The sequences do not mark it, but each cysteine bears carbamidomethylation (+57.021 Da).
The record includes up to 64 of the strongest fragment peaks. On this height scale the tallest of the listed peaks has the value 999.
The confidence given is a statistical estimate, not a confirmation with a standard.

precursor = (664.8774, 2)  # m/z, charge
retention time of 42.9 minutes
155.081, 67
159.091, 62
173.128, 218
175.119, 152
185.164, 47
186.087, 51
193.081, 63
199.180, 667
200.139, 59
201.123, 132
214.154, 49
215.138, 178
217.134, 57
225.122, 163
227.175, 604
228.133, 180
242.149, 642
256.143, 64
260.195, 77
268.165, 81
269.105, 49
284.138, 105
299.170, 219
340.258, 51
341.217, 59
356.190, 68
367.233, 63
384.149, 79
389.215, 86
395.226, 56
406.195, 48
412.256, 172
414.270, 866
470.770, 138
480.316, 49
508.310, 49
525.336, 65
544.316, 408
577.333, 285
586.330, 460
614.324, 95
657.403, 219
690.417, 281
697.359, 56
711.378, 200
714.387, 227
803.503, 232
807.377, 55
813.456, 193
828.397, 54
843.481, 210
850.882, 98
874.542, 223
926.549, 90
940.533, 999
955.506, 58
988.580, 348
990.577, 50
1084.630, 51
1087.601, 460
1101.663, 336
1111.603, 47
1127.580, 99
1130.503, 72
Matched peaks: 175.119 y1 +R, 544.316 y5, 657.403 y6 +I, 843.481 y7 +W, 940.533 y8 +P, 470.770 y8 2+, 1087.601 y9 +F, 242.149 b2 +LQ, 389.215 b3 +F, 225.122 b2-NH3, 214.154 a2, 159.091 imm. W
Leading candidate: LQFPWIGVVNR
Certainty: 0.99
Could also be: n/a
Theoretical neutral mass: 1327.7401 Da
Precursor mass error: +0.1 ppm
Backbone bonds with an ion: 6 of 10
Neutral mass: 1327.740 Da
Residues the ladder does not order: L1-Q2, G7-N10
Probably co-isolated: ILLNALLYPGIK, 2+, precursor 664.42. Ions: 227.175 b2, 260.195 y2, 340.258 b3, 414.270 y4, 525.336 b5, 577.333 y5, 690.417 y6, 803.503 y7, 874.542 y8, 988.580 y9, 1101.663 y10

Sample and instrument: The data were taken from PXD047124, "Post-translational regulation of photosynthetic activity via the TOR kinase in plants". Organism of origin: Nicotiana benthamiana. Sample details: material: leaf; treatment: vehicle (DMSO). Enzymatic digestion was performed using trypsin. Which instrument and fragmentation? Q Exactive and HCD.